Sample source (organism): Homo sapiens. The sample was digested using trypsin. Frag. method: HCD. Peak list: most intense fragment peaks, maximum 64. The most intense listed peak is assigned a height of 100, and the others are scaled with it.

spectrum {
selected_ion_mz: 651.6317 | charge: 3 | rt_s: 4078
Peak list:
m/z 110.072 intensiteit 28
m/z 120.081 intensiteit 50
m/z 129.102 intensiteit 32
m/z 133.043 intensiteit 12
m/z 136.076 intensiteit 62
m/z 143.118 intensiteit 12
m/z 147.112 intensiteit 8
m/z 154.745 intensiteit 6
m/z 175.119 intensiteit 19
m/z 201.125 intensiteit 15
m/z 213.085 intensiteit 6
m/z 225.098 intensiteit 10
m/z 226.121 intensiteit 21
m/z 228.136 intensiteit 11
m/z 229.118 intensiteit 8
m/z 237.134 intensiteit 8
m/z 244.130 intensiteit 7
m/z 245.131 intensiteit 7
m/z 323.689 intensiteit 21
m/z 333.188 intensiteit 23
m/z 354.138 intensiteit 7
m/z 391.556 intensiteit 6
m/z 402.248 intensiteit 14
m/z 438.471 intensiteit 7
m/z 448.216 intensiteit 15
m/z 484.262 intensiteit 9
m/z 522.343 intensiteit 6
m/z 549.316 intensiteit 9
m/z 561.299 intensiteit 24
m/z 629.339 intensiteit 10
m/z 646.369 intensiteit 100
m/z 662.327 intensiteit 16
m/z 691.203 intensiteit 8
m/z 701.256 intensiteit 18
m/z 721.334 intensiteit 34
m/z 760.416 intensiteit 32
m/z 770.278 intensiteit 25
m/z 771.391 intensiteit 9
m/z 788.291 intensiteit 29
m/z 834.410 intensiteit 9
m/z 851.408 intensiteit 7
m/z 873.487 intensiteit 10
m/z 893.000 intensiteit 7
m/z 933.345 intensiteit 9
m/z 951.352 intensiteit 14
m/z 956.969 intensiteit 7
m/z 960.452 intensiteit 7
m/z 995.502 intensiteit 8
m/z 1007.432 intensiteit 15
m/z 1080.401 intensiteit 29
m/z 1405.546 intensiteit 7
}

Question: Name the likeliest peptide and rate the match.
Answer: SHESMESYELNPFINR - 0.99

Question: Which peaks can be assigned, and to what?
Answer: [(110.072, "H immonium"), (120.081, "F immonium"), (136.076, "Y immonium"), (175.119, "y1"), (225.098, "b2"), (228.136, "internal-LN"), (245.131, "internal-PF"), (323.689, "y5++"), (354.138, "b3"), (402.248, "y3"), (549.316, "y4"), (629.339, "y5-NH3"), (646.369, "y5"), (701.256, "b6"), (760.416, "y6"), (770.278, "b7-H2O"), (788.291, "b7"), (873.487, "y7"), (933.345, "b8-H2O"), (951.352, "b8"), (1080.401, "b9")]

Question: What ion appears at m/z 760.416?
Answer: m/z 760.416 is identified as y6, representing the last 6 residues (NPFINR), charge 1+.

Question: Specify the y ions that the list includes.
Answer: y1, y3, y4, y5, y6 and y7.

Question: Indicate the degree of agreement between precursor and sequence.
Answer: That is an error of -0.1 ppm, since the calculated m/z is 651.6318.

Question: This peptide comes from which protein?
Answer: Matrix Gla protein (MGP, P08493), residues 22 to 37.